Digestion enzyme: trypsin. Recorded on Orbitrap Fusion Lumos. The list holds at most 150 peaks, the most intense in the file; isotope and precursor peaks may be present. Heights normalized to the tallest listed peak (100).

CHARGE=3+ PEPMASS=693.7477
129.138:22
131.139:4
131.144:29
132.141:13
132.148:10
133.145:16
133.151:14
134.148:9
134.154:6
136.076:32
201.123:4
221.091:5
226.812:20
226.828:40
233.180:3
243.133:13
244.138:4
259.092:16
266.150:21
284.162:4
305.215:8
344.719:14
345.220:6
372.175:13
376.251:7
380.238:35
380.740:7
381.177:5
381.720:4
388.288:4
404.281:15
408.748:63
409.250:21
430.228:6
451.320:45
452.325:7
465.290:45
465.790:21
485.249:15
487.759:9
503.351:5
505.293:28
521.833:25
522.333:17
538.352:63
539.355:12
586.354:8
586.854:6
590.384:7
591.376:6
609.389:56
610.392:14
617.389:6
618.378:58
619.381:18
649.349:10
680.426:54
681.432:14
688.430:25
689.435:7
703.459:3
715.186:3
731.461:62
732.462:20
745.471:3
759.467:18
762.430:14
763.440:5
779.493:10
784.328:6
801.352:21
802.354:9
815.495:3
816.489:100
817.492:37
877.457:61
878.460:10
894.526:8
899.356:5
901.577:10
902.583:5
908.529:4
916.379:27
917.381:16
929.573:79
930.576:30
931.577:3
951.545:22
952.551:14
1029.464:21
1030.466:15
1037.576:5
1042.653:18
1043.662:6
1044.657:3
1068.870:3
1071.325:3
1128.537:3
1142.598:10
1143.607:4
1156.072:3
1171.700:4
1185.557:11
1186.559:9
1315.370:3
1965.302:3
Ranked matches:
1. [TMTpro]-VVGGAAGLIEEVAASK[TMTpro] 0.99
Modifications: a TMTpro tag on the N-terminus and a TMTpro tag on K16 | Chemical formula: C80[13C]14H161N19[15N]4O28 | Matched intensity: 44% | Observed mass: 2078.221 Da
Annotation:
816.489 b7
929.573 b8
538.352 y2
609.389 y3
680.426 y4
451.320 y1
817.492 b7 M+1
930.576 b8 M+1
131.144 reporter ion
688.430 b5
129.138 reporter ion
1042.653 b9
759.467 b6
133.145 reporter ion
404.281 b1
610.392 y3 M+1
681.432 y4 M+1
133.151 reporter ion
132.141 reporter ion
372.175 int(IEE)
539.355 y2 M+1
779.493 y5
132.148 reporter ion
901.577 a8
134.148 reporter ion
305.215 tag ion
452.325 y1 M+1
689.435 b5 M+1
591.376 y3-H2O
1043.662 b9 M+1
617.389 b4
134.154 reporter ion
902.583 a8 M+1
503.351 b2
1037.576 y7
131.139 reporter ion
1171.700 b10
908.529 y6
931.577 b8 M+2
1044.657 b9 M+2
Probably co-isolated: [TMTpro]-AELLYGVIDNSDFYR, charge 3, m/z 693.70; its peaks: y3 485.249, b2 505.293, b3 618.378, b4 731.461, y6 801.352, b5 894.526, y7 916.379, b6 951.545, y8 1029.464, y9 1128.537, y10 1185.557